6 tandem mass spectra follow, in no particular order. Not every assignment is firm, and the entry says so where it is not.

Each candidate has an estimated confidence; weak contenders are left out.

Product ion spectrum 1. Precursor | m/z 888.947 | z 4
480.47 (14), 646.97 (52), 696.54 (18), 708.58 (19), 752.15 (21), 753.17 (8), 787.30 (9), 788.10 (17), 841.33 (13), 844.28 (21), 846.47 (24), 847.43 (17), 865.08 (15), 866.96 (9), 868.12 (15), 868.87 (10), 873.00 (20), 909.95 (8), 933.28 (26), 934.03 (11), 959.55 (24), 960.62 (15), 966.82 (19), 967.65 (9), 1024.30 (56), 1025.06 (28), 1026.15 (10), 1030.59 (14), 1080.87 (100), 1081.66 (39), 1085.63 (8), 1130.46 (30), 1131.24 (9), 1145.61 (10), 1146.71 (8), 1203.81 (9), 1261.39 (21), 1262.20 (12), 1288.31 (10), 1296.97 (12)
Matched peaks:
708.58 → y12++
752.15 → y13++
844.28 → y15++
909.95 → y16++
966.82 → y17++
1024.30 → y18++
1080.87 → y19++
1130.46 → y20++
1203.81 → y21++
1261.39 → y22++
841.33 → y22+++
1296.97 → y23++
865.08 → y23+++
846.47 → b6
959.55 → b7
1030.59 → b8
1145.61 → b9
646.97 → b10++
933.28 → b15++
960.62 → b7 iso1
1146.71 → b9 iso1
Putative peptide: (+229.16)-ASTLDEIADM(+15.99)VLDNMIASGQLDESIRENVR at M+2, 65% or (+229.16)-ASTLDEIADM(+15.99)VLDNMIASGQLDESIREN(+0.98)VR at M+1, 15%
Either deamidation, or the instrument picked a heavier isotope.

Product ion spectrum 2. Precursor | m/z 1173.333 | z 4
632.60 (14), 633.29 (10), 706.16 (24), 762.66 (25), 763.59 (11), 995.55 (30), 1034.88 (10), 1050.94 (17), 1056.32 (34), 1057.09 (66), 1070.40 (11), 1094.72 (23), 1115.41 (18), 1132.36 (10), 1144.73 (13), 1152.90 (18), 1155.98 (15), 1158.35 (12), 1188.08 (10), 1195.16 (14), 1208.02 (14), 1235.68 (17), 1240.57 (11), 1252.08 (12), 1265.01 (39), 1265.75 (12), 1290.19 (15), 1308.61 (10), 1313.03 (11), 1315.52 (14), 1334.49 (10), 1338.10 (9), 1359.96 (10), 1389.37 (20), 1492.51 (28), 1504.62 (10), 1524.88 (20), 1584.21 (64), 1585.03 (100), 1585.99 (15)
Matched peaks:
1290.19 → y22++
1492.51 → y26++
995.55 → y26+++
1584.21 → y28++
1235.68 → a9
Putative peptide: (+229.16)-LWESMSTQAFLPSPPLPSDMLTYTELVLDDQGQLVHMN(+0.98)R, 20% or (+229.16)-LWESMSTQ(+0.98)AFLPSPPLPSDMLTYTELVLDDQGQLVHMNR, 20% or (+229.16)-LWESMSTQAFLPSPPLPSDMLTYTELVLDDQ(+0.98)GQLVHMNR, 5% or (+229.16)-LWESMSTQAFLPSPPLPSDMLTYTELVLDDQGQ(+0.98)LVHMNR, 5%
The fragments leave the site open.

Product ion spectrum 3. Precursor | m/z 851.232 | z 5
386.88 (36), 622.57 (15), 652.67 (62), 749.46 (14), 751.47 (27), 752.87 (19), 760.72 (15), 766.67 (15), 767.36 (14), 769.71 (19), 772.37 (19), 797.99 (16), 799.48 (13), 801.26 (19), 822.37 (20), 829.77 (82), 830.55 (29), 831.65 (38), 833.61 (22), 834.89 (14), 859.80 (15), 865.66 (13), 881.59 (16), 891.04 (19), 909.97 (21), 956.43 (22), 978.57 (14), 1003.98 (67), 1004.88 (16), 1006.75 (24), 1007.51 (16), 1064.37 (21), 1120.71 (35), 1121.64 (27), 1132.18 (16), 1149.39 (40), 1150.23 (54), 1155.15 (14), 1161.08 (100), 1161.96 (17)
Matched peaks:
772.37 → y5
386.88 → y5++
622.57 → y10++
829.77 → y12++
1132.18 → y28+++
797.99 → b12++
1149.39 → b19++
1003.98 → b24+++
1006.75 → b16++ or y16++
1120.71 → b18++ or y18++
Putative peptide: (+229.16)-EAEADLSFDSYHSTQTDLGPSLGK(+229.16)PGETSPPDSK(+229.16) at M+1, 80%

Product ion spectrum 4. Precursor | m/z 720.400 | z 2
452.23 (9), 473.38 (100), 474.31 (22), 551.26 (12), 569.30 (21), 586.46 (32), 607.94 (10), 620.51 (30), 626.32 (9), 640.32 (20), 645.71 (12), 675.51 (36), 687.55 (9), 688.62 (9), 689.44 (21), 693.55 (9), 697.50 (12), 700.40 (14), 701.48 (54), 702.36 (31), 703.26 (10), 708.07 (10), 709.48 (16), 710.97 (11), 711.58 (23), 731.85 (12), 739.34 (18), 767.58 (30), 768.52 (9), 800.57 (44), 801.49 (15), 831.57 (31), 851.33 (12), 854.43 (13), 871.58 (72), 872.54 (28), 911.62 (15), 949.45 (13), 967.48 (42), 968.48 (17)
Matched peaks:
473.38 → y2
586.46 → y3
701.48 → y4
800.57 → y5
871.58 → y6
620.51 → y10++
569.30 → b6
640.32 → b7
739.34 → b8
854.43 → b9
967.48 → b10
452.23 → b5-H2O
551.26 → b6-H2O
949.45 → b10-H2O
711.58 → precursor-H2O++
474.31 → y2 iso1
702.36 → y4 iso1
801.49 → y5 iso1
872.54 → y6 iso1
968.48 → b10 iso1
Putative peptide: AEGPDVAVDLPK(+229.16), 99%
Molecular formula: C61[13C]4H107N14[15N]O21; Calculated monoisotopic mass: 1438.7870 Da; Bond coverage: 6 of 11; Taxon: Homo sapiens

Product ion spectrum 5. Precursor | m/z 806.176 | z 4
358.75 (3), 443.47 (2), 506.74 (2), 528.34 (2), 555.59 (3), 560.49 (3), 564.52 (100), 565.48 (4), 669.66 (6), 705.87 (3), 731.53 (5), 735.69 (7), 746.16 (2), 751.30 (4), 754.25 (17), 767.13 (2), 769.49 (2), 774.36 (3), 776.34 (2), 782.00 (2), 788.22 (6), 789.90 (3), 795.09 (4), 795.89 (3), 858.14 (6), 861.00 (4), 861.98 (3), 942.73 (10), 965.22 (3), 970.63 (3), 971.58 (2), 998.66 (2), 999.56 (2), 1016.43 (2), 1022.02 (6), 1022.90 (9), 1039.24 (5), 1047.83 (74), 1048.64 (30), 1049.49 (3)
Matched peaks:
705.87 → y15++
754.25 → y16++
942.73 → y19++
1047.83 → y21++
564.52 → b6++
Putative peptide: (+229.16)-EK(+229.16)PAQDPLYDVPN(+0.98)ASGGQAGGPQRPGR, 25% or (+229.16)-EK(+229.16)PAQDPLYDVPNASGGQAGGPQRPGR at M+1, 25% or (+229.16)-EK(+229.16)PAQDPLYDVPNASGGQ(+0.98)AGGPQRPGR, 15% or (+229.16)-EK(+229.16)PAQDPLYDVPNASGGQAGGPQ(+0.98)RPGR, 10%

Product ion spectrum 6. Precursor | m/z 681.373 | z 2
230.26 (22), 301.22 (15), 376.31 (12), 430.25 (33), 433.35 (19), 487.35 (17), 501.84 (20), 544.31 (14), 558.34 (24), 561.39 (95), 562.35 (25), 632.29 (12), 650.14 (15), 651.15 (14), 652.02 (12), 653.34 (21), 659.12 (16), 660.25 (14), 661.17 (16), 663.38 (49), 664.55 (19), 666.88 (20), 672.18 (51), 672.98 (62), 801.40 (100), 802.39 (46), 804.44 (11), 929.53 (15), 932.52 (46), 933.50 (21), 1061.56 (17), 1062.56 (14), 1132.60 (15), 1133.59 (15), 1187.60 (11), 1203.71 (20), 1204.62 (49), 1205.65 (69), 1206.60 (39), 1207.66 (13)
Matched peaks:
376.31 → y1
433.35 → y2
561.39 → y3
804.44 → y5
932.52 → y7
1061.56 → y8
301.22 → b1
430.25 → b2
487.35 → b3
558.34 → b4
801.40 → b6
929.53 → b7
544.31 → y3-NH3
672.18 → precursor-H2O++
562.35 → y3 iso1
802.39 → b6 iso1
933.50 → y7 iso1
1062.56 → y8 iso1
Putative peptide: (+229.16)-AEGAQN(+0.98)QGK(+229.16), 98%
Molecular formula: C51[13C]8H98N14[15N]2O20; Calculated monoisotopic mass: 1360.7352 Da; Bond coverage: 7 of 8; Taxon: Homo sapiens

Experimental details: Species sampled: Homo sapiens. Proximity-labeling proteomics compared the interaction partners of the closely related G protein subunits Gαi1 and Gαi2 to explain why Gαi1 engages targets such as PDZ-RhoGEF more strongly. Labeled proteins were digested on bead, multiplexed with TMT 11-plex and fractionated, so each run mixes all conditions. Proteolytic enzyme: trypsin. Acquisition details: instrument Orbitrap Fusion, fragmentation CID. Fragment m/z values are accurate only to about 0.5.